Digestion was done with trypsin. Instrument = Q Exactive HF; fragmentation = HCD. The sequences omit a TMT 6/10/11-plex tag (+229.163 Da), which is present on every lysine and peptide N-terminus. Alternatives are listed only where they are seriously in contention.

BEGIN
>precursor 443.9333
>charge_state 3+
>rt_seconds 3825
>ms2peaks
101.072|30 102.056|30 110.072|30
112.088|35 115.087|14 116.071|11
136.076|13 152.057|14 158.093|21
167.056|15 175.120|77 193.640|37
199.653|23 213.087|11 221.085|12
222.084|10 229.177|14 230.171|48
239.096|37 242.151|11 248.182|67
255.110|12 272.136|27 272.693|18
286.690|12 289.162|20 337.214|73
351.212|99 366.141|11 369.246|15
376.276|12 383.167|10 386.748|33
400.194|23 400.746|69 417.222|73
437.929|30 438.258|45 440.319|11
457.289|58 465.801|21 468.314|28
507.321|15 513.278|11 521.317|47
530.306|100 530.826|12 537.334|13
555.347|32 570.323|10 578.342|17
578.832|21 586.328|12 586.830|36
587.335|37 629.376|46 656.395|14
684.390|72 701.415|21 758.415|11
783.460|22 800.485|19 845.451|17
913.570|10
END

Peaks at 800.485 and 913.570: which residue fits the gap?
For a gap of 113.085, the match is leucine or isoleucine (L/I), with residue mass 113.084.

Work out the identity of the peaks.
Imm-Q 101.072
Imm-E 102.056
Imm-R-NH3 112.088
y1-NH3 158.093
y1 175.120
b1²⁺ 193.640
cleaved tag 230.171
int LQ 242.151
y2-NH3 272.136
b3²⁺ 286.690
y2 289.162
b4²⁺ 351.212
y3-NH3 400.194
b5²⁺ 400.746
y3 417.222
p-H2O³⁺ 437.929
p-NH3³⁺ 438.258
b6²⁺ 457.289
b2-NH3 468.314
y4-NH3 513.278
b7²⁺ 521.317
y4 530.306
b3-NH3 555.347
b8²⁺ 578.342
y5 629.376
b4-NH3 684.390
b4 701.415
y6 758.415
b5-NH3 783.460
b5 800.485
y7 845.451
b6 913.570

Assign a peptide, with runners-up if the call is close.
1. RVSEVLQNR (0.99)

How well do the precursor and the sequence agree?
Taking 443.9315 as the calculated m/z, the error equals +4.0 ppm.

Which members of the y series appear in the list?
y1, y2, y3, y4, y5, y6 and y7.

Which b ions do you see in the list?
b1, b3, b4, b5, b6, b7 and b8.

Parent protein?
Ectonucleoside triphosphate diphosphohydrolase 6 (ENTPD6, O75354), residues 359 to 367.